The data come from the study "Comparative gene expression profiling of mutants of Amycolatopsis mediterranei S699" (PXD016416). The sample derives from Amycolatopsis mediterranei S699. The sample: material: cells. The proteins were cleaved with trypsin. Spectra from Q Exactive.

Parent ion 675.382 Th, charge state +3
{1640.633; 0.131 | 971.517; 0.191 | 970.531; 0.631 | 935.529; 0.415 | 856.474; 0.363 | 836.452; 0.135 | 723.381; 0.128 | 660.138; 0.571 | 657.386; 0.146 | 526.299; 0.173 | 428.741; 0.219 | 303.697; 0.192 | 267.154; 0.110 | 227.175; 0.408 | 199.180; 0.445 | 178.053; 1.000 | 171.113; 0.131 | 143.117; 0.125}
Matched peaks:
| m/z | ion |
|---|---|
| 856.474 | y8 |
| 428.741 | y8++ |
| 227.175 | b2 |
| 657.386 | b6 |
| 199.180 | a2 |
| 143.117 | VA-CO internal |
| 171.113 | VA internal |
Peptide call: IILTTDVANLGGPGDIVEVK
Match probability: 60%